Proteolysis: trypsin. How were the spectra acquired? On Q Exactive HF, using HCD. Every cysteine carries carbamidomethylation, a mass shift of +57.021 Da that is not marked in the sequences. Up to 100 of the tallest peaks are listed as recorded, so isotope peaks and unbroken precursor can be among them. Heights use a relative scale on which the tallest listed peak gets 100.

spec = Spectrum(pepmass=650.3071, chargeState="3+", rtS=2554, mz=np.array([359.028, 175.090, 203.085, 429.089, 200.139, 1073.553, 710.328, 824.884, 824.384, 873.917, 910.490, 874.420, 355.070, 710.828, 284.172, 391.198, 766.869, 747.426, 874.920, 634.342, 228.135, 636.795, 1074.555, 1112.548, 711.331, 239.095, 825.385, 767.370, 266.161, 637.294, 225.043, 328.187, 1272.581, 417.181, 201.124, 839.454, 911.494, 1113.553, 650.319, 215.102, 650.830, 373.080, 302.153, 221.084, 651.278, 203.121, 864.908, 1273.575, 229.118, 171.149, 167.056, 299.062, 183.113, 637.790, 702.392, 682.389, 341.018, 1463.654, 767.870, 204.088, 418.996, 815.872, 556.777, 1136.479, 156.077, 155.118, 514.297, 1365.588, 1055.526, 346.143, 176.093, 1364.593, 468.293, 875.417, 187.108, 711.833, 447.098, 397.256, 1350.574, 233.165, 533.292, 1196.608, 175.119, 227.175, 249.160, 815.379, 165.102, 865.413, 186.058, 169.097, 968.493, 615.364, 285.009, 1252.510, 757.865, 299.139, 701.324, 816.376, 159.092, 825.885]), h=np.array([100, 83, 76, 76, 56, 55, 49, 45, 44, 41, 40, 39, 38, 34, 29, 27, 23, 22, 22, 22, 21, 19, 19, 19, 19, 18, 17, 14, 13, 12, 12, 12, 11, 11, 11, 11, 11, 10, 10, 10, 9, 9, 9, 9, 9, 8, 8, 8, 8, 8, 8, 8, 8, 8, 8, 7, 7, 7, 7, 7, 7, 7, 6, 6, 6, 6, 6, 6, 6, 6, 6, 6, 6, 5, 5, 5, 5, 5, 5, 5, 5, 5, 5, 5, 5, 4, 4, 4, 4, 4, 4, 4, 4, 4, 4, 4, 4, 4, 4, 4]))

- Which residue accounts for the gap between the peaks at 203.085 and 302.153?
  Observed 99.068, residue mass 99.068, matched to valine (V).

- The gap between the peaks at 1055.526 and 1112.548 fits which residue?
  Spacing 57.022 -> glycine (G), residue mass 57.021.

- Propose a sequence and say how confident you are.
  AMVDIFCGSEHSFAIHK
Confidence in the match: high, 99%

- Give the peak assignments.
  284.172 = y2+ | 397.256 = y3+ | 468.293 = y4+ | 615.364 = y5+ | 702.392 = y6+ | 839.454 = y7+ | 968.493 = y8+ | 1055.526 = y9+ | 1112.548 = y10+ | 556.777 = y10++ | 1272.581 = y11+ | 636.795 = y11++ | 710.328 = y12++ | 766.869 = y13++ | 824.384 = y14++ | 873.917 = y15++ | 203.085 = b2+ | 302.153 = b3+ | 417.181 = b4+ | 266.161 = y2-H2O+ | 701.324 = y12-H2O++ | 757.865 = y13-H2O++ | 815.379 = y14-H2O++ | 815.872 = y14-NH3++ | 864.908 = y15-H2O++ | 175.090 = a2+ | 328.187 = internal-VDI | 346.143 = internal-MVD | 176.093 = a2+ 13C | 204.088 = b2+ 13C | 637.294 = y11++ 13C | 637.790 = y11++ 13C2 | 710.828 = y12++ 13C | 711.331 = y12++ 13C2 | 711.833 = y12++ 13C3 | 767.370 = y13++ 13C | 767.870 = y13++ 13C2 | 816.376 = y14-NH3++ 13C | 824.884 = y14++ 13C | 825.385 = y14++ 13C2 | 825.885 = y14++ 13C3 | 865.413 = y15-H2O++ 13C | 874.420 = y15++ 13C | 874.920 = y15++ 13C2 | 875.417 = y15++ 13C3 | 1113.553 = y10+ 13C | 1273.575 = y11+ 13C